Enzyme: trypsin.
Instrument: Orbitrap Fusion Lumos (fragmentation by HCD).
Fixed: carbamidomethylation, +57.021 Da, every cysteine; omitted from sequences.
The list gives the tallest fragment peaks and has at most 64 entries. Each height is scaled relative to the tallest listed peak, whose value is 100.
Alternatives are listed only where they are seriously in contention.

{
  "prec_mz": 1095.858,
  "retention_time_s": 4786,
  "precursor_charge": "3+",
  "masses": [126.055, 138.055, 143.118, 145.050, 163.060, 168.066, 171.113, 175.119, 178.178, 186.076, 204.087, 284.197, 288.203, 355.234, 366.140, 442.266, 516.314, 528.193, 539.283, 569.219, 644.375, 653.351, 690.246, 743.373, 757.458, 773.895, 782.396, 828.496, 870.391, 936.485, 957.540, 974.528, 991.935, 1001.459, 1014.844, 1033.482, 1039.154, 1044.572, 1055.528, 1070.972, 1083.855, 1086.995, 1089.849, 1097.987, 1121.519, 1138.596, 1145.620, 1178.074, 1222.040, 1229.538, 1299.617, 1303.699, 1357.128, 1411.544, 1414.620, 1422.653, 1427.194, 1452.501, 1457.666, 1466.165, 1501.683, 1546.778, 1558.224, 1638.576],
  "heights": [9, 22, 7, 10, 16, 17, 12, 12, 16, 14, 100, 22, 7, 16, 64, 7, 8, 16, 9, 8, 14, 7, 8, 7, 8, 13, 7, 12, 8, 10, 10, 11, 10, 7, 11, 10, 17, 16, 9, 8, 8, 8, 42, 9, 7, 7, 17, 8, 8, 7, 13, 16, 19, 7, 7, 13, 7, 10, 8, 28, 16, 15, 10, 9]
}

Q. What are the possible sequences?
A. AVLASMDNENMHTPDIGGQ[Deamidated]GTTSQ[Deamidated]AIQDIIR
Probability correct: 95%

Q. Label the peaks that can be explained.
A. 143.12 = a2 | 171.11 = b2 | 175.12 = y1 | 284.20 = b3 | 288.20 = y2 | 355.23 = b4 | 442.27 = b5 | 516.31 = y4 | 644.38 = y5 | 757.46 = y6 | 773.90 = y15^2 | 828.50 = y7 | 870.39 = b16^2 | 936.49 = y18^2 | 957.54 = y8 | 991.94 = b19^2 | 1001.46 = y28^3 | 1039.15 = y29^3 | 1044.57 = y9 | 1055.53 = y20^2 | 1070.97 = b21^2 | 1089.85 = parent-H2O^3 | 1145.62 = y10 | 1178.07 = y22^2 | 1229.54 = b24^2 | 1299.62 = y24^2 | 1303.70 = y12 | 1357.13 = y25^2 | 1414.62 = b13 | 1422.65 = y26^2 | 1457.67 = y27-NH3^2 | 1466.17 = y27^2 | 1501.68 = y28^2 | 1546.78 = y15 | 1558.22 = y29^2